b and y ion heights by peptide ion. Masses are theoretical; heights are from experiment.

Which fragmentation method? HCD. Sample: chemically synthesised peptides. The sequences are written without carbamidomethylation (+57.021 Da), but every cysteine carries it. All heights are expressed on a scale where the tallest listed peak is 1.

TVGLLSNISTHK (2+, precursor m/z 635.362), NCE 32
147.1128; 0.04 y1
201.1234; 0.54 b2
258.1448; 0.63 b3
284.1717; 0.14 y2
371.2289; 0.23 b4
385.2194; 0.09 y3
393.7089; 0.03 y7(2+)
450.2509; 0.12 y8(2+)
472.2514; 0.24 y4
484.3130; 0.04 b5
506.7929; 0.05 y9(2+)
535.3036; 0.39 y10(2+)
584.8379; 0.07 y11(2+)
585.3355; 0.11 y5
685.3879; 0.02 b7
699.3784; 0.17 y6
786.4105; 0.80 y7
798.4720; 0.01 b8
899.4945; 0.71 y8
1012.5786; 0.09 y9
1069.6000; 1.00 y10
1168.6685; 0.01 y11

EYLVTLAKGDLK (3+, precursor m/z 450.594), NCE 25
147.1128; 0.09 y1
260.1969; 0.59 y2
280.6738; 0.01 y5(2+)
293.1132; 0.04 b2
316.1923; 0.04 y6(2+)
372.7343; 0.12 y7(2+)
423.2582; 1.00 y8(2+)
432.2453; 0.06 y4
472.7924; 0.90 y9(2+)
529.3344; 0.64 y10(2+)
560.3402; 0.07 y5
610.8661; 0.04 y11(2+)
631.3774; 0.22 y6
744.4614; 0.12 y7
845.5091; 0.19 y8

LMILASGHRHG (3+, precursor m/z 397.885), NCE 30
213.0982; 0.37 y2
245.1318; 0.38 b2
253.6328; 0.04 y4(2+)
282.1435; 0.08 y5(2+)
325.6595; 0.33 y6(2+)
358.2159; 0.05 b3
361.1781; 0.50 y7(2+)
369.1993; 0.10 y3
417.7201; 0.65 y8(2+)
474.2621; 0.38 y9(2+)
506.2582; 0.08 y4
539.7823; 0.16 y10(2+)
563.2797; 0.23 y5
650.3117; 0.52 y6
721.3488; 1.00 y7
834.4329; 0.49 y8

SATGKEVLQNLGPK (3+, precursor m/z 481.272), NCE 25
159.0764; 0.21 b2
244.1656; 0.03 y2
260.1241; 0.02 b3
301.1870; 0.09 y3
328.6899; 0.02 y6(2+)
385.2320; 0.03 y7(2+)
414.2711; 0.04 y4
528.3140; 0.14 y5
563.3350; 0.05 y10(2+)
574.2831; 0.04 b6
591.8457; 0.18 y11(2+)
642.3695; 1.00 y12(2+)
656.3726; 0.29 y6
673.3515; 0.14 b7
677.8881; 0.09 y13(2+)
769.4567; 0.14 y7
786.4356; 0.02 b8
868.5251; 0.07 y8
997.5677; 0.08 y9

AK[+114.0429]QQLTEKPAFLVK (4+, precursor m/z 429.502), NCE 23
147.1128; 0.06 y1
180.1363; 0.01 y3(2+)
221.6241; 0.02 b3(2+)
246.1812; 0.03 y2
253.6705; 0.02 y4(2+)
285.6534; 0.07 b4(2+)
314.1823; 0.11 b2
337.7154; 0.05 y6(2+)
342.1954; 0.02 b5(2+)
344.8745; 0.05 y9(3+)
359.2653; 0.03 y3
382.5692; 0.02 y10(3+)
392.7192; 0.02 b6(2+)
401.7629; 0.06 y7(2+)
425.2553; 0.25 y11(3+)
442.2408; 0.08 b3
466.2842; 0.09 y8(2+)
467.9415; 0.03 y12(3+)
506.3337; 0.02 y4
516.8080; 1.00 y9(2+)
548.6542; 0.02 y13(3+)
570.2994; 0.25 b4
573.3501; 0.37 y10(2+)
577.3708; 0.01 y5
605.3329; 0.02 b10(2+)
637.3793; 0.08 y11(2+)
674.4236; 0.21 y6
683.3835; 0.02 b5
701.4086; 0.05 y12(2+)
802.5186; 0.04 y7